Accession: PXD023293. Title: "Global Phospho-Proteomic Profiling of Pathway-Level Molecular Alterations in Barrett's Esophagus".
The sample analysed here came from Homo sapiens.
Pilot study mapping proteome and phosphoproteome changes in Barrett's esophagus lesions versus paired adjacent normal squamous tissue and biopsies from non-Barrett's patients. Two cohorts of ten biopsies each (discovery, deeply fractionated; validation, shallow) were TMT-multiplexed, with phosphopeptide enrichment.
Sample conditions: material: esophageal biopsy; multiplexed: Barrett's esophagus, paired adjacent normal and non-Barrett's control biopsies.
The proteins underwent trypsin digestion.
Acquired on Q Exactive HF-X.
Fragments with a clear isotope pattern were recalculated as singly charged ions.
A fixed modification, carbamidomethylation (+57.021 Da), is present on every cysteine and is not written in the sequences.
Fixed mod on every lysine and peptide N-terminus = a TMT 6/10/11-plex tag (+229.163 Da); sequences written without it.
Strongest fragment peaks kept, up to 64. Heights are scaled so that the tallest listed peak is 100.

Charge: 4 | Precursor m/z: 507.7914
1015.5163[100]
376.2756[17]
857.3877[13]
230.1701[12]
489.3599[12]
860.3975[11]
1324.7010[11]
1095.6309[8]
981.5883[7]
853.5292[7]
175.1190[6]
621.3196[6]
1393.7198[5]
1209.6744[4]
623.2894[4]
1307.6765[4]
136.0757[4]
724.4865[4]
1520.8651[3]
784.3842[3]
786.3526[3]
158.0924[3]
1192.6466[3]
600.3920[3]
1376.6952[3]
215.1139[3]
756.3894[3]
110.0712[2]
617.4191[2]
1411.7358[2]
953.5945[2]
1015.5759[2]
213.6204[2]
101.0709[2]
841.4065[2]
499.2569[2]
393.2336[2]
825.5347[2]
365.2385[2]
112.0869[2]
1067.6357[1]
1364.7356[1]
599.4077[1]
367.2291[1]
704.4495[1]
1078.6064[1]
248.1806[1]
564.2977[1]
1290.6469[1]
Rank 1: HKEQNNDSQLK
P(correct): 99%
Formula: C78[13C]12H149N22[15N]3O27 | Monoisotopic mass: 2027.1368 Da | Cleavages seen: 10 of 10 | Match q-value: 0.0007 | Protein: Structural maintenance of chromosomes protein 2 (SMC2, O95347) | Residues whose order the peaks leave open: none
Annotated peaks: y1 (376.2756) | y2 (489.3599) | y3 (617.4191) | y4 (704.4495) | b1 (367.2291) | b2 (724.4865) | b3 (853.5292) | b4 (981.5883) | b5 (1095.6309) | b6 (1209.6744) | b7 (1324.7010) | b8 (1411.7358) | y3-H2O (599.4077) | y3-NH3 (600.3920) | b5-NH3 (1078.6064) | b6-NH3 (1192.6466) | b7-NH3 (1307.6765) | b8-H2O (1393.7198) | a3 (825.5347) | a4 (953.5945) | a5 (1067.6357) | immonium Q (101.0709) | immonium H (110.0712) | whole tag (230.1701)